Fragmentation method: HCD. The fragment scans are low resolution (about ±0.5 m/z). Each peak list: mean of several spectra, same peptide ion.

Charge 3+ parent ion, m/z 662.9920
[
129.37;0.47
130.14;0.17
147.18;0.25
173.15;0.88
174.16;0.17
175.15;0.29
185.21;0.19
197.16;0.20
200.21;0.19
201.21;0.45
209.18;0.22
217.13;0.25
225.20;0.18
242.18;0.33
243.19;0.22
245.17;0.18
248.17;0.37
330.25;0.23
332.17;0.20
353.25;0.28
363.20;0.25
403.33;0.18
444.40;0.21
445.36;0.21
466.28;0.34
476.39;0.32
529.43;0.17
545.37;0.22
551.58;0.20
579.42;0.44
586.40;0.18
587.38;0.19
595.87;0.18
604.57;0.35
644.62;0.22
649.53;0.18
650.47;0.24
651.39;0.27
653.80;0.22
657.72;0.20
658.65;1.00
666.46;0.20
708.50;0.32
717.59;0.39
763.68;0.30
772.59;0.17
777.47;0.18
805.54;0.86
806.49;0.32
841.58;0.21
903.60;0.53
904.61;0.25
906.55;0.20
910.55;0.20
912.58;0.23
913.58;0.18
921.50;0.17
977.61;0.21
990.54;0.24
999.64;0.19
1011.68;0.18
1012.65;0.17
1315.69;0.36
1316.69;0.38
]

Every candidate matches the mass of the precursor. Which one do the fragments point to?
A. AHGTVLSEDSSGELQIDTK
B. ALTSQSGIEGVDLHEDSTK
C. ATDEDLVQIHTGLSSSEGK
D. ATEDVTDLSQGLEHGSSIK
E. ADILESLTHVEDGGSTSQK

Which one? A, AHGTVLSEDSSGELQIDTK. How many b and y ions does each candidate match? 13 for A, 5 for B, 2 for C, 5 for D and 2 for E.

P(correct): 0.99
Fragment matches: [(147.18, "y1"), (248.17, "y2"), (363.20, "y3"), (476.39, "y4"), (604.57, "y5"), (717.59, "y6"), (903.60, "y8"), (990.54, "y9"), (209.18, "b2"), (466.28, "b5"), (579.42, "b6"), (666.46, "b7"), (910.55, "b9"), (586.40, "y5-H2O"), (587.38, "y5-NH3"), (777.47, "b8-H2O"), (904.61, "y8 M+1")]